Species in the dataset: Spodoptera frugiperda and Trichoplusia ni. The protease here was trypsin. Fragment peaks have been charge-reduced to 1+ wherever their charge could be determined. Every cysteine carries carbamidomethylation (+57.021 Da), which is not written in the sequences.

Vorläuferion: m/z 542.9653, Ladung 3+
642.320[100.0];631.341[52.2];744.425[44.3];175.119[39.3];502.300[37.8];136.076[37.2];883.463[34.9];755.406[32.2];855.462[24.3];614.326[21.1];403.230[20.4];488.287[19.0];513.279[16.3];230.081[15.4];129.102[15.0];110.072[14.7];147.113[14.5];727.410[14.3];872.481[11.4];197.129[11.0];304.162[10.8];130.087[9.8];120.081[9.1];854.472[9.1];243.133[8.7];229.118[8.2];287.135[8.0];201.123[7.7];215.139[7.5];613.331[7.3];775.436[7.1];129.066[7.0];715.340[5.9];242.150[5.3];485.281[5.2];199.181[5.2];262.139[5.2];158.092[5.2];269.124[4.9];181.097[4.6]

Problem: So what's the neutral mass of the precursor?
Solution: The m/z less the proton mass (1.00728), all multiplied by 3, is 1625.874 Da.

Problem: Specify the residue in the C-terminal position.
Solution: Arginine (R)

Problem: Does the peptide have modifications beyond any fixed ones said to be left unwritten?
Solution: No, nothing to report.

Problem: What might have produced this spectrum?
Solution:
1. IRNEEIQIEVVER (near certain)

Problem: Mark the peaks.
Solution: {"175.119": "y1", "304.162": "y2", "403.230": "y3", "502.300": "y4", "631.341": "y5", "744.425": "y6", "872.481": "y7", "513.279": "b4", "642.320": "b5", "755.406": "b6", "883.463": "b7", "158.092": "y1-NH3", "287.135": "y2-NH3", "613.331": "y5-H2O", "854.472": "y7-H2O", "855.462": "y7-NH3", "485.281": "a4", "614.326": "a5", "727.410": "a6", "201.123": "int(EV-CO)", "215.139": "int(EI-CO)", "229.118": "int(EV)", "242.150": "int(IQ)", "243.133": "int(EI)"}

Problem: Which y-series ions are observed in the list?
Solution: y1, y2, y3, y4, y5, y6 and y7.

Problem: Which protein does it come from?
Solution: Flotillin-2 isoform X1 (LOC118274661, A0A9R0ENR5, Spodoptera frugiperda), residues 252 to 264 (shared; other genes: 2).

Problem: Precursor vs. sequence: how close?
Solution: By calculation the m/z is 542.9652, which means an error of +0.2 ppm.